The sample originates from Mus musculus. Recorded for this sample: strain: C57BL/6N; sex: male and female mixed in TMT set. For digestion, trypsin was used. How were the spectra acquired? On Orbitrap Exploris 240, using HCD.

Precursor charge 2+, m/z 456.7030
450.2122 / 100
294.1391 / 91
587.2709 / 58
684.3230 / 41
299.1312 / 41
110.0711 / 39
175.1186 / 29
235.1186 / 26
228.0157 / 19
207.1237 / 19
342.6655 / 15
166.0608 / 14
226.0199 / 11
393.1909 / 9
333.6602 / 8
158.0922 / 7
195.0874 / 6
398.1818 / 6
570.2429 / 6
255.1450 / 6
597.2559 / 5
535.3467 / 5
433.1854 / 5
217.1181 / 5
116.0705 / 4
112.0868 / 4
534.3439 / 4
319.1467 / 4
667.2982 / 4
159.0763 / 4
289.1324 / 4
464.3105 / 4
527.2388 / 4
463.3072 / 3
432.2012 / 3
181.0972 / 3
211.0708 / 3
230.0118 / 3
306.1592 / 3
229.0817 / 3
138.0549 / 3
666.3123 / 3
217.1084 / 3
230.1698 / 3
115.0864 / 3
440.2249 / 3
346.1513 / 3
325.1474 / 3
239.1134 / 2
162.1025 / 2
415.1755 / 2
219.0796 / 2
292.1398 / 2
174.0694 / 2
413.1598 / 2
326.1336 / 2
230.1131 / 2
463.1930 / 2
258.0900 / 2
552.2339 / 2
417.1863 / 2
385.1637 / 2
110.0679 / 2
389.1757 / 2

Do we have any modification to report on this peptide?
Yes. Mods: acetylation on the N-terminus.

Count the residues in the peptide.
8 amino acid residues.

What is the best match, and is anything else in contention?
(+42.01)-GEPHGSMR (99%)

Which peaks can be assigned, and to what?
110.0711: immonium H
112.0868: immonium R-NH3
158.0922: y1-NH3+
175.1186: y1+
195.0874: int(HG)
207.1237: int(PH-CO)
211.0708: b2-H2O+
219.0796: int(SM)
229.0817: b2+
235.1186: int(PH)
289.1324: y2-NH3+
292.1398: int(PHG)
294.1391: y5++
306.1592: y2+
326.1336: b3+
333.6602: y6-H2O++
342.6655: y6++
393.1909: y3+
398.1818: y7-H2O++
413.1598: int(HGSM)
432.2012: y4-H2O+
433.1854: y4-NH3+
450.2122: y4+
463.1930: b4+
570.2429: y5-NH3+
587.2709: y5+
666.3123: y6-H2O+
667.2982: y6-NH3+
684.3230: y6+

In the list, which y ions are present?
y1, y2, y3, y4, y5 and y6.

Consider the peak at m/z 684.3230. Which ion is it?
Ion: y6+. m/z: 684.3230. Corresponds to the last 6 residues (PHGSMR), charge 1+.

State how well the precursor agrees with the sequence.
m/z calculated: 456.7033. Resulting error: -0.6 ppm.

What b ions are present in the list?
b2, b3 and b4.